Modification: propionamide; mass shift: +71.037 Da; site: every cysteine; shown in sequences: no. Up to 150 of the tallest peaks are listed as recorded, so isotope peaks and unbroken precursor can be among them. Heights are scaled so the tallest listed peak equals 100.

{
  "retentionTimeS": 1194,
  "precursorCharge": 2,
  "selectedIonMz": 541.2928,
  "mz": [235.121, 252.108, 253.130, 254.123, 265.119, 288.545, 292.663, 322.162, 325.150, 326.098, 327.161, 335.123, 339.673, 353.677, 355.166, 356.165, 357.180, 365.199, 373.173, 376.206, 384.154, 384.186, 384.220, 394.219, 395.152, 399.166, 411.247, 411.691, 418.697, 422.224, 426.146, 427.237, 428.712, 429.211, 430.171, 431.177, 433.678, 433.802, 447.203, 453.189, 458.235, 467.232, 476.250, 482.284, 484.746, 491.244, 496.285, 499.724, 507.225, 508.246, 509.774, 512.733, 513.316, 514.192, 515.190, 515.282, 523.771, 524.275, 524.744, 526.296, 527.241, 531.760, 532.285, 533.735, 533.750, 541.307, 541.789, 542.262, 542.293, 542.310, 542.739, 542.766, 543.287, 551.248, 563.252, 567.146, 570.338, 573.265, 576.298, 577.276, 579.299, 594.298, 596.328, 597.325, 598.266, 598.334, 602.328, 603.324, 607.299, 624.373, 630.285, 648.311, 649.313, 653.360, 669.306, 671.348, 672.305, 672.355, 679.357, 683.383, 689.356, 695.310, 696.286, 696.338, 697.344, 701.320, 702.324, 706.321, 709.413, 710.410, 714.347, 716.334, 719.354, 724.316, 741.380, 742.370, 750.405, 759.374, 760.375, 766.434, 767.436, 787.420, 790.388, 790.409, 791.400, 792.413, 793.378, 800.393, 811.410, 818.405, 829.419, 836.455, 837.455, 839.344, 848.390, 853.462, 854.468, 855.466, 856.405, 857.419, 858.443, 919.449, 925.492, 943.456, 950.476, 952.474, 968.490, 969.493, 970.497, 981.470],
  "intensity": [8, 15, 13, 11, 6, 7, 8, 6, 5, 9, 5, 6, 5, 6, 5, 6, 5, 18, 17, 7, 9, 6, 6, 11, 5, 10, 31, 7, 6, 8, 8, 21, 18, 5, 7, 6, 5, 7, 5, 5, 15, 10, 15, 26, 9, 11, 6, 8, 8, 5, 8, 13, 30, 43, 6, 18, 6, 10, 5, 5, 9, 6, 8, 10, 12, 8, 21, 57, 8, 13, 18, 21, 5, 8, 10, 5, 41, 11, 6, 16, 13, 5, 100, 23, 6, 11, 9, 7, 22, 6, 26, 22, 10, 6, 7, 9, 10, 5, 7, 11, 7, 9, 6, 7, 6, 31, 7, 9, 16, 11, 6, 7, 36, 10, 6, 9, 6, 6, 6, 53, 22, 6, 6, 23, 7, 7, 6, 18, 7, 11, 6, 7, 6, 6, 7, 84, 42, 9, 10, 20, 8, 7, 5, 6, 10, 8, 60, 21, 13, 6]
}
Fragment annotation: b4-H2O (355.166); b4 (373.173); y3-NH3 (394.219); y3 (411.247); y8++ (427.237); y4 (482.284); y9++ (484.746); precursor-H2O++ (532.285); y5-NH3 (579.299); y5 (596.328); y6 (709.413); y7 (766.434); y7 isotope (767.436); b8-H2O (790.388); y8 (853.462); y8 isotope (854.468); y8 2nd isotope (855.466); y9-H2O (950.476); y9 (968.490); y9 isotope (969.493); y9 2nd isotope (970.497)
What it could be: {"LDSGINAHVR": "99%"}
PTMs: none
Elemental formula: C45H76N16O15
Monoisotopic mass: 1080.5676 Da
Mass error: +3.2 ppm
Explained intensity: 30%
Measured neutral mass: 1080.571 Da

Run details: Sample species: Homo sapiens. Experimental condition: material: cerebral cortex; clinical group: chronic traumatic encephalopathy; extract: sarkosyl-insoluble fraction. The digesting enzyme was trypsin. Spectra were acquired on timsTOF Pro.